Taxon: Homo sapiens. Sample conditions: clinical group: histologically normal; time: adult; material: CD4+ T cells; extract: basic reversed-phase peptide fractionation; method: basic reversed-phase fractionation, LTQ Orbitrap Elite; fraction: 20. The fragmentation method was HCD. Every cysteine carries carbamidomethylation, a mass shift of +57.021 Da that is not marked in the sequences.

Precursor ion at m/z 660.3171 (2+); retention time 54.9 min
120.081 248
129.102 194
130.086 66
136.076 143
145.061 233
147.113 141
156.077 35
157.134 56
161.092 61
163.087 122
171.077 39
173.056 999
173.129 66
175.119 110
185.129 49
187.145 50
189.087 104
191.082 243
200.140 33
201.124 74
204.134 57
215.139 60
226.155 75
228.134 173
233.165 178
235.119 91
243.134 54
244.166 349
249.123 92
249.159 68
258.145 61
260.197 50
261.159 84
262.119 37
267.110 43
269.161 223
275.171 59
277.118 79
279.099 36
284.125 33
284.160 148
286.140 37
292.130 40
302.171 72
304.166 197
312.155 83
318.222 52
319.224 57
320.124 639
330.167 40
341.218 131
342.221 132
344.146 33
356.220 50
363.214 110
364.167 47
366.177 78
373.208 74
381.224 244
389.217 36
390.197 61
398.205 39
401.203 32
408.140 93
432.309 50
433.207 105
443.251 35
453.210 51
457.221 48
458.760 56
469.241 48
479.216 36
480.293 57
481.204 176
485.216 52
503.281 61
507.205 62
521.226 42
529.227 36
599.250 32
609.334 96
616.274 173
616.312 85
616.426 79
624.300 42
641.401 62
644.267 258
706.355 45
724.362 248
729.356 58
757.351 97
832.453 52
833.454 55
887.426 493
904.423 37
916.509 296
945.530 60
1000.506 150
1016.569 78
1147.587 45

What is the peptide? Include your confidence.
{"[+43.0058]-EFLYDEVHPK": "confident, 99%"}

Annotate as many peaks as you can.
- y1, 147.113
- y2, 244.166
- y3, 381.224
- y4, 480.293
- y5, 609.334
- y6, 724.362
- y7, 887.426
- y8, 1000.506
- y9, 1147.587
- b1, 173.056
- b2, 320.124
- b3, 433.207
- y1-H2O, 129.102
- y1-NH3, 130.086
- y2-H2O, 226.155
- y3-H2O, 363.214
- y6-H2O, 706.355
- a1, 145.061
- a2, 292.130
- int. DEV, 344.146
- int. EVH, 366.177
- int. YDE, 408.140
- int. DEVH, 481.204
- int. YDEV, 507.205
- int. LYDE, 521.226
- imm(F), 120.081
- imm(Y), 136.076

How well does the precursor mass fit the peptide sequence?
The theoretical value, m/z 660.3170, yields a relative error of +0.2 ppm.